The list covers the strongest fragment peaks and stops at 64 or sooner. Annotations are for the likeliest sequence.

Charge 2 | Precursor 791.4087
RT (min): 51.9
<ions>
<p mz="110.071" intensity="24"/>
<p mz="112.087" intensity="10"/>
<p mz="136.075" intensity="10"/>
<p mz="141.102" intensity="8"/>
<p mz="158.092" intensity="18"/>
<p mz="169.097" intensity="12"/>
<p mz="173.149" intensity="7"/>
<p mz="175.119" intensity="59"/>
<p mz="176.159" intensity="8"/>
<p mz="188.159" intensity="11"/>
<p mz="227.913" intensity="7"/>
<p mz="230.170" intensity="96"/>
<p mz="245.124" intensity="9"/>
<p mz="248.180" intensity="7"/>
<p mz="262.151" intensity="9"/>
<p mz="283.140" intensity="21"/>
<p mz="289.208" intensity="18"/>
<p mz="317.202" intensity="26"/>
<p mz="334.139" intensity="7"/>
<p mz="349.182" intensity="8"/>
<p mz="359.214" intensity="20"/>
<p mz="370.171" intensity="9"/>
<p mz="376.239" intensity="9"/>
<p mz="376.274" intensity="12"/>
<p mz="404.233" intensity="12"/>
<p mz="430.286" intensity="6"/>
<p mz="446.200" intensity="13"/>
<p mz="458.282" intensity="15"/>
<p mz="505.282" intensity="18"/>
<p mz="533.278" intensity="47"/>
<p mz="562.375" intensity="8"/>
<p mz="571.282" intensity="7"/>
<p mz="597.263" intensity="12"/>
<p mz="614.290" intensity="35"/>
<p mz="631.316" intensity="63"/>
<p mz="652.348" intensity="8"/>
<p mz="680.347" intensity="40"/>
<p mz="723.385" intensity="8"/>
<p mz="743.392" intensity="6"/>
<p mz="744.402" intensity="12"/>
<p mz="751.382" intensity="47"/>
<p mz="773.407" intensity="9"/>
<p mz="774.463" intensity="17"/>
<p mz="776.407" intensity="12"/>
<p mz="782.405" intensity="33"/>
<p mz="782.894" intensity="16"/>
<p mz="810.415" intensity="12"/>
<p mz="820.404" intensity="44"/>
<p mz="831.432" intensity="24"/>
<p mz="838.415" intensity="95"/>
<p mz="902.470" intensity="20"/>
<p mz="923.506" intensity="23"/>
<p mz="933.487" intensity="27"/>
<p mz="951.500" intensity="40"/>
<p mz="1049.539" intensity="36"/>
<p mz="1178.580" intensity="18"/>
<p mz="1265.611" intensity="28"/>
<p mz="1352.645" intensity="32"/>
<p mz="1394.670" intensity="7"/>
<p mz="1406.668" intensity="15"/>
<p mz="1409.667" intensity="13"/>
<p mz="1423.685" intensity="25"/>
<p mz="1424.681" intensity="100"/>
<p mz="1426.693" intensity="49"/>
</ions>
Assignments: {"175.119": "y1 +R", "262.151": "y2 +S", "349.182": "y3 +S", "631.316": "y6 +PAN", "744.402": "y7 +I", "831.432": "y8 +S", "902.470": "y9 +A", "1049.539": "y10 +F", "1178.580": "y11 +E", "1265.611": "y12 +S", "317.202": "b1 +[+229.1629]-S", "404.233": "b2 +S", "533.278": "b3 +E", "680.347": "b4 +F", "751.382": "b5 +A", "838.415": "b6 +S", "951.500": "b7 +I", "158.092": "y1-NH3", "245.124": "y2-NH3", "446.200": "y4-NH3", "614.290": "y6-NH3", "820.404": "b6-H2O", "933.487": "b7-H2O", "289.208": "a1", "376.239": "a2", "505.282": "a3", "652.348": "a4", "723.385": "a5", "810.415": "a6", "923.506": "a7", "782.405": "precursor-H2O++", "782.894": "precursor-NH3++", "141.102": "int(PA-CO)", "169.097": "int(PA)", "283.140": "int(PAN)", "370.171": "int(PANS)", "112.087": "immonium R-NH3", "230.170": "whole tag"}
Possible identities: {"[+229.1629]-SSEFASIPANSSR": "secure"}
PTMs: a TMT 6/10/11-plex tag on the N-terminus
Chemical formula: C64[13C]4H109N18[15N]O24
Monoisotopic mass: 1580.7997 Da
Share of listed intensity explained: 70%
Cleavages seen: 10 of 12
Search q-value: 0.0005
Precursor neutral mass: 1580.803 Da

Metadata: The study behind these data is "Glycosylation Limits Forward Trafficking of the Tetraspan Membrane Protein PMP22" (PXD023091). Sample source (organism): Homo sapiens. The study asks how N-glycosylation and ER quality control factors limit plasma membrane trafficking of PMP22 and its Charcot-Marie-Tooth disease variants. Myc-tagged wild type, glycosylation-deficient N41Q and unstable L16P PMP22 were expressed in HEK293 cells and co-immunoprecipitated with anti-myc beads; interacting proteins were quantified by TMT 6-plex against mock (untagged) controls. Sample conditions: strain: HEK293; material: cell lysate; treatment: anti-myc co-immunoprecipitation (PMP22 bait); extract: anti-myc immunoprecipitate; method: TMT 6-plex, MudPIT LC-MS/MS. The peptides come from proteins digested with trypsin. Method used for fragmentation: HCD.